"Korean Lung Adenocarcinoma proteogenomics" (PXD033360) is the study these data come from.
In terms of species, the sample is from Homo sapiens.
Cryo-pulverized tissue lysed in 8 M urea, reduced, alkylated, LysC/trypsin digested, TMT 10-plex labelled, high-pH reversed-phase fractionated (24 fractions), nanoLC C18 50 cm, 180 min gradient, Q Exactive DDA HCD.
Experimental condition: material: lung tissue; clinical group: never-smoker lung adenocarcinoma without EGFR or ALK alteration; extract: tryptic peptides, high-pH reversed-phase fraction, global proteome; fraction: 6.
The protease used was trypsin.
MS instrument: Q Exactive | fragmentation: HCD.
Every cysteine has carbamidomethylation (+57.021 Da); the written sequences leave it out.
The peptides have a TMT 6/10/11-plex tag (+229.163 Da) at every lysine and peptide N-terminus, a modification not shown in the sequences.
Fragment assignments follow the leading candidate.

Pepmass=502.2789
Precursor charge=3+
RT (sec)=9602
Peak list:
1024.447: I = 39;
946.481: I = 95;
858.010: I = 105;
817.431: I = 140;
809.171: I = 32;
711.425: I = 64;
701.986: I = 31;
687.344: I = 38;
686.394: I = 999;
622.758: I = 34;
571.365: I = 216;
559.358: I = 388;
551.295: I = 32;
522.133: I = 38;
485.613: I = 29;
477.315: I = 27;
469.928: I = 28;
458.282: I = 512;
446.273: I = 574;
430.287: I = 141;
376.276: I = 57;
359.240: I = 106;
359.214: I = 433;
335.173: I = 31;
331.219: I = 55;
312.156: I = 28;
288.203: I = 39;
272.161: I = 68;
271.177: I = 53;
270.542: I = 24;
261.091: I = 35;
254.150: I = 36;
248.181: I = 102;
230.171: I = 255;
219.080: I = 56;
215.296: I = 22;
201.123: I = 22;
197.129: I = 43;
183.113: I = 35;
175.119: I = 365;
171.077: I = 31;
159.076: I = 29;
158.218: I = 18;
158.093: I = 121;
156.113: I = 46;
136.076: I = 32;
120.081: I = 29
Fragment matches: y_1-17 = 158.093; int. SA = 159.076; y_1 = 175.119; int. LS-18 = 183.113; int. LS = 201.123; cleaved tag = 230.171; int. LSA-18 = 254.150; int. ME = 261.091; y_2-17 = 271.177; int. LSA = 272.161; y_2 = 288.203; a_1 = 331.219; b_1 = 359.214; y_3 = 359.240; a_2 = 430.287; y_4 = 446.273; b_2 = 458.282; y_5 = 559.358; b_3 = 571.365; b_4 = 686.394; b_5 = 817.431; b_6 = 946.481
Sequences that fit: {"EVIDMELSALR": "99%"}
Explained intensity: 82%; Backbone bonds with an ion: 10 of 10; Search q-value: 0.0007; Organism: Homo sapiens; Neutral mass: 1503.815 Da